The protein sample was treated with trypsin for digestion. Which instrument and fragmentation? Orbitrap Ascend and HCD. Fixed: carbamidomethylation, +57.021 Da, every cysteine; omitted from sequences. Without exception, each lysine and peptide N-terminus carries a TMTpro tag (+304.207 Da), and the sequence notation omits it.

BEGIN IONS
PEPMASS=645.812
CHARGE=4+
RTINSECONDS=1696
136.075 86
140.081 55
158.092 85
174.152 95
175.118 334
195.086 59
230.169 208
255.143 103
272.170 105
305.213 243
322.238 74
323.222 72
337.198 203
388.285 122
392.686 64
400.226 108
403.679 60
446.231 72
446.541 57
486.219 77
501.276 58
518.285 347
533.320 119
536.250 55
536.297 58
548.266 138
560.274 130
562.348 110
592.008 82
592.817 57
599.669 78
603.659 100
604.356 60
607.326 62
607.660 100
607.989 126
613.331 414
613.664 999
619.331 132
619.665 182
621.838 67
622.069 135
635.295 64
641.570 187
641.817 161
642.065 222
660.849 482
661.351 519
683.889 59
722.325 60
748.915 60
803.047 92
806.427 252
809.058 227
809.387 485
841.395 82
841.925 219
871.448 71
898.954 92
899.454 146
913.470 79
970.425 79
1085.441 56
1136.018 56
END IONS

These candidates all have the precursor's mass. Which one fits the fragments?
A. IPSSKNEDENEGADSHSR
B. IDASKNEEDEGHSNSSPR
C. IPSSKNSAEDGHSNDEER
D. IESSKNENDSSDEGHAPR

B

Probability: 90%
Interpreted peaks: 175.118 y(1), 272.170 y(2), 446.231 y(4), 560.274 y(5), 392.686 y(7)^2, 841.395 y(8), 970.425 y(9), 1085.441 y(10), 533.320 b(2), 604.356 b(3), 562.348 b(5)^2, 683.889 b(7)^2, 898.954 b(11)^2, 158.092 y(1)-17, 255.143 y(2)-17, 641.570 precursor-17^4, 305.213 whole tag, 641.817 precursor-17^4+i, 642.065 precursor-17^4+2i, 899.454 b(11)^2+i